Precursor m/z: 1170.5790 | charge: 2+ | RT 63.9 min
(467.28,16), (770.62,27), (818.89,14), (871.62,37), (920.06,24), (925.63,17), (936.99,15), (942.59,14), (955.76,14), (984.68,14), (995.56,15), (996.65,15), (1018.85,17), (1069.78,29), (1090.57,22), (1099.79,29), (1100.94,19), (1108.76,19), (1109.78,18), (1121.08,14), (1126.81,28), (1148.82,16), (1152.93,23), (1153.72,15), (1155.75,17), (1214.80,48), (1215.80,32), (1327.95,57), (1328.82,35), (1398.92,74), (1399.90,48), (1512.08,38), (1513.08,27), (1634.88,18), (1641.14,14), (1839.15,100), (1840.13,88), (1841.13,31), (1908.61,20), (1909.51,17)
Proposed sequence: TTGNGAPTELAIDDITSLHPLGF, probability 0.99
Modifications: none
Molecular formula: C103H162N26O36
Calculated monoisotopic mass: 2339.1645 Da
Precursor error: -9.0 ppm
Matched intensity: 75%
Bond coverage: 12 of 22
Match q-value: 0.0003
Order not shown by the fragments: G3-G5, P7-T8, S17-F23
Peak annotations: 770.62 [y7], 871.62 [y8], 920.06 [y17++], 925.63 [b10-NH3], 942.59 [b10], 955.76 [y18++], 984.68 [y9], 996.65 [b11-NH3], 1069.78 [y21++], 1099.79 [y10], 1100.94 [y10 iso1], 1108.76 [b12-H2O], 1126.81 [b12], 1214.80 [y11], 1215.80 [y11 iso1], 1327.95 [y12], 1328.82 [y12 iso1], 1398.92 [y13], 1399.90 [y13 iso1], 1512.08 [y14], 1513.08 [y14 iso1], 1641.14 [y15], 1839.15 [y17], 1840.13 [y17 iso1]

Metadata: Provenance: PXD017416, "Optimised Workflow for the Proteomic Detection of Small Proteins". Derived from Bacillus subtilis subsp. subtilis str. 168. Experimental condition: strain: 168 trp+; material: cells (intracellular proteins); extract: Arg-C digest; method: LTQ Orbitrap Elite, CID. Precursor fragmentation: CID. Fragment tolerance: 0.5 m/z.